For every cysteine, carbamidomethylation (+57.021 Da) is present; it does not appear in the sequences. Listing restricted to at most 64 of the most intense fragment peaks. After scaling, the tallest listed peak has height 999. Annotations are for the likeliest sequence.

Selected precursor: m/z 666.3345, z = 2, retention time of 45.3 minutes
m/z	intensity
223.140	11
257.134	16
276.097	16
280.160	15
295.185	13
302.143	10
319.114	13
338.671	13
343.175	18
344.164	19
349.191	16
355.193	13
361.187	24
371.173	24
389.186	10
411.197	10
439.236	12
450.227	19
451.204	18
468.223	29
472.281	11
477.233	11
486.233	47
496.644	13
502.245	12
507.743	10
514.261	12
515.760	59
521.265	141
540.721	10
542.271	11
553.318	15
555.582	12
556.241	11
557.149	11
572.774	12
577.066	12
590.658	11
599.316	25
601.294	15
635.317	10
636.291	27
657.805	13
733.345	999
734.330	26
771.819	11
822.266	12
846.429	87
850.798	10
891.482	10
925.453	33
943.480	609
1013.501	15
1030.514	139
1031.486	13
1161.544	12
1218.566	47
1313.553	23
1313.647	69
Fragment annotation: {"733.345": "y(7)", "943.480": "y(9)", "521.265": "y(5)", "1030.514": "y(10)", "846.429": "y(8)", "515.760": "y(10)²⁺", "486.233": "b(5)", "1218.566": "y(12)", "925.453": "y(9)-H2O", "468.223": "b(5)-H2O", "636.291": "y(6)", "599.316": "b(6)", "371.173": "b(4)-H2O", "361.187": "a(4)", "450.227": "y(4)", "276.097": "int(GMS)", "1013.501": "y(10)-NH3", "657.805": "prec-NH3²⁺", "572.774": "y(11)-NH3²⁺", "1161.544": "y(11)", "389.186": "b(4)"}
Best match: LGMSPLPDATSSR (confidence 99%)
Modified residues: none | Elemental formula: C55H94N16O20S | Theoretical neutral mass: 1330.6551 Da | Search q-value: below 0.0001 | Neutral mass: 1330.654 Da

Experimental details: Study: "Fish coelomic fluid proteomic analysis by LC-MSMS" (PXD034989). Protease used: trypsin. Instrument: timsTOF Pro.